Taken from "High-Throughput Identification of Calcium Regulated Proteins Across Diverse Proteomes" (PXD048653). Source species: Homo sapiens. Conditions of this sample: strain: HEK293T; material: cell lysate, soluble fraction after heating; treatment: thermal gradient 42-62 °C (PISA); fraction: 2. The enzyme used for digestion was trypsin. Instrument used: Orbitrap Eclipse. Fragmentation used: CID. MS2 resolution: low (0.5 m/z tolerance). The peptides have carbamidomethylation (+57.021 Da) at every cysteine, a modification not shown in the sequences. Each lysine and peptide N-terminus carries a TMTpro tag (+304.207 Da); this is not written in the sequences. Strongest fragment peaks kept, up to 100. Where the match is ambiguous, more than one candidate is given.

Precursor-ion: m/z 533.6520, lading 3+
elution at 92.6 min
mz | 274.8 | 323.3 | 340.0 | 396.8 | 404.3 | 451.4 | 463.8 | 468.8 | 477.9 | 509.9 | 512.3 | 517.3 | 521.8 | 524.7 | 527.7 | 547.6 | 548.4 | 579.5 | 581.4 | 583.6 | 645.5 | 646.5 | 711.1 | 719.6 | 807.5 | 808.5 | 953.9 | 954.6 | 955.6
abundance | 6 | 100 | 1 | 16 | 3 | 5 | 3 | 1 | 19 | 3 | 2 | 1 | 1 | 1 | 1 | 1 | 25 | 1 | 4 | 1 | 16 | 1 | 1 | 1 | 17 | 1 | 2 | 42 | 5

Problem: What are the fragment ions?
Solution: 323.3 (y3^2), 954.6 (b5), 548.4 (y2), 477.9 (b5^2), 807.5 (b4), 396.8 (y4^2), 645.5 (y3), 274.8 (y2^2), 955.6 (b5 M+1), 451.4 (y1), 581.4 (b2), 404.3 (b4^2), 509.9 (y6^2), 808.5 (b4 M+1), 646.5 (y3 M+1)

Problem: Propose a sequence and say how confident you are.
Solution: LYPEFPPK
Match confidence: very strong
Other contenders: none found

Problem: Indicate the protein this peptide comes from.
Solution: Spartin (SPART, Q8N0X7), residues 113 to 120.

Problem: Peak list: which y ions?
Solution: y1, y2, y3, y4 and y6.

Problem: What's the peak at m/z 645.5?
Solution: m/z 645.5, ion y3, the last 3 residues (PPK), charge 1+.